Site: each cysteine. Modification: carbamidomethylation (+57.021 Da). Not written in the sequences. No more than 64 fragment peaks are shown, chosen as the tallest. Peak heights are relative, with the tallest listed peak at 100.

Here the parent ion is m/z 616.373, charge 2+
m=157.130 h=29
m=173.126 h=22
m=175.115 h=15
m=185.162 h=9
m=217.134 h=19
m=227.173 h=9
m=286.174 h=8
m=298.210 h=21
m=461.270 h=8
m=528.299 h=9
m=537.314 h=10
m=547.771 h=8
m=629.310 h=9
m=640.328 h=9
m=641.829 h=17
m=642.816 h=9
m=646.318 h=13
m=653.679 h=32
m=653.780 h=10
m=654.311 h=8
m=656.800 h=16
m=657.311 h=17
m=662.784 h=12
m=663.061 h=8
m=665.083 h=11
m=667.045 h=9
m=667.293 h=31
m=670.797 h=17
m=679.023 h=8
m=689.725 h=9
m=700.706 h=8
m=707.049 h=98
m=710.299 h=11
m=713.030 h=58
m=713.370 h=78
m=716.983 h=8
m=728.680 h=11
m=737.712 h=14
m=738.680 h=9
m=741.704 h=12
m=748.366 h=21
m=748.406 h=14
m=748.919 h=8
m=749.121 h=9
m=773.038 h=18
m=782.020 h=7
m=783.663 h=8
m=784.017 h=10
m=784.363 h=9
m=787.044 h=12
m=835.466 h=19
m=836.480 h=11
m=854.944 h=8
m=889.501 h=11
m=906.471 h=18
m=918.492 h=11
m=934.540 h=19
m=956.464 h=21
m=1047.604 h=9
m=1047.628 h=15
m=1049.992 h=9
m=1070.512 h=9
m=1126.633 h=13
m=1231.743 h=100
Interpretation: AILVNIFGGVTK
Confidence: highly likely, 90%
Competing matches: none
PTMs: none; Formula: C58H98N14O15; Explained intensity: 16%; Backbone bonds with an ion: 4 of 11; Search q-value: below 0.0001; Organism: Cuniculiplasma divulgatum; Neutral mass: 1230.731 Da
Peaks accounted for:
y5	461.270
y8	835.466
y9	934.540
y10	1047.628
b3	298.210
p	1231.743

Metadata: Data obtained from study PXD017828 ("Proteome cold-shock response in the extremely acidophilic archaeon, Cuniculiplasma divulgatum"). The biological material was derived from Cuniculiplasma divulgatum. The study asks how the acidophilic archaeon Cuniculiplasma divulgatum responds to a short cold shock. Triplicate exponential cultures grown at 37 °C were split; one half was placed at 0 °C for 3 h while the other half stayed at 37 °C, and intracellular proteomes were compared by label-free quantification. Conditions of this sample: strain: S5 (JCM 30642T); material: cells; medium: modified DSMZ medium 88. Cleavage enzyme: trypsin.